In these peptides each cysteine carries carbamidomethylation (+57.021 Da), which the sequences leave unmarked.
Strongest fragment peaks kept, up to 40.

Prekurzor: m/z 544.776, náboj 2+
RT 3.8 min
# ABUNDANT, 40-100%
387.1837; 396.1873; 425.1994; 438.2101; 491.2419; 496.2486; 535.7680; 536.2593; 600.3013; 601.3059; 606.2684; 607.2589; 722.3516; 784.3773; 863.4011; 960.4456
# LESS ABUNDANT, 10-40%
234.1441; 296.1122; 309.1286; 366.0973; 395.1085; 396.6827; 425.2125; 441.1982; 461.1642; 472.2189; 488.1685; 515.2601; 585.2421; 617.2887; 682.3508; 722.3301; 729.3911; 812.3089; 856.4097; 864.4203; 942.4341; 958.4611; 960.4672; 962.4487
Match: KPSGLN(deam)GEASK
Estimated probability: 99%
Other possibilities: none close
Modifications: deamidation on N6 | Elemental formula: C45H77N13O18 | Share of listed intensity explained: 27% | Bond coverage: 7 of 10 | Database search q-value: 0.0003 | Measured neutral mass: 1087.537 Da | Residues whose order the peaks leave open: S3-L5, G7-E8
Assignments: 535.7680: parent-H2O²⁺, 863.4011: y9, 784.3773: b8, 536.2593: parent-NH3²⁺, 491.2419: y5, 606.2684: y6, 234.1441: y2, 472.2189: y10-NH3²⁺, 942.4341: b10, 960.4672: y10

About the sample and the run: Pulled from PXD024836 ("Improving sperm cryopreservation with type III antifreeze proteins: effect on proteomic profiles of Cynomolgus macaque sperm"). Proteins were proteolysed with trypsin. Measured on timsTOF Pro.